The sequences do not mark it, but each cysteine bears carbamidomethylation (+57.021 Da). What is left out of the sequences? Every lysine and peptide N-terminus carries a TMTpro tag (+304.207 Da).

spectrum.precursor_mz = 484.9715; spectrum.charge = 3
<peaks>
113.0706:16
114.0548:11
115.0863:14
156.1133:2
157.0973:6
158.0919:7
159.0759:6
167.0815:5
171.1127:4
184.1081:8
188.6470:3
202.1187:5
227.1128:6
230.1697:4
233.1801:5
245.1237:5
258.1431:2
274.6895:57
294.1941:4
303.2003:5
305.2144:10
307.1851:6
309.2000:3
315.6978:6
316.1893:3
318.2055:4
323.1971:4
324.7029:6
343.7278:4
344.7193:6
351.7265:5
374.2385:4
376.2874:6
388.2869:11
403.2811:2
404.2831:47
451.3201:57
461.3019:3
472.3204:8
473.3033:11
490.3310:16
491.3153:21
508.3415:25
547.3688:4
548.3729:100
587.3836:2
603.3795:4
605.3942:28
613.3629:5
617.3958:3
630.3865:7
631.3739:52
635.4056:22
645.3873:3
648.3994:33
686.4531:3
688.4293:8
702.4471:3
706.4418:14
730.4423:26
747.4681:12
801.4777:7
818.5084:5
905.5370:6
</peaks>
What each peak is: [(451.3201, "y1"), (548.3729, "y2"), (274.6895, "y2^2"), (635.4056, "y3"), (318.2055, "y3^2"), (706.4418, "y4"), (404.2831, "b1"), (491.3153, "b2"), (648.3994, "b3"), (324.7029, "b3^2"), (747.4681, "b4"), (374.2385, "b4^2"), (818.5084, "b5"), (905.5370, "b6"), (617.3958, "y3-18"), (309.2000, "y3-18^2"), (688.4293, "y4-18"), (344.7193, "y4-18^2"), (473.3033, "b2-18"), (630.3865, "b3-18"), (631.3739, "b3-17"), (315.6978, "b3-18^2"), (316.1893, "b3-17^2"), (730.4423, "b4-17"), (801.4777, "b5-17"), (376.2874, "a1"), (159.0759, "internal-AS"), (171.1127, "internal-VA"), (227.1128, "internal-SR[Deamidated]-18"), (245.1237, "internal-SR[Deamidated]"), (258.1431, "internal-VAS"), (305.2144, "whole tag")]
Match: VSR[Deamidated]VASPK (very likely)
Mods: citrullination on R3; Intensity explained: 71%; Backbone bonds with an ion: 7 of 7; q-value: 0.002; Protein match: Microtubule-associated protein 1B (MAP1B, P46821); Protein positions: 2284-2291; Species: Homo sapiens; Observed mass: 1451.893 Da; Stretches of unproven order: none

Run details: This sample is of Homo sapiens origin. Proteins were digested with trypsin. MS2 spectra: HCD, acquired on Orbitrap Astral.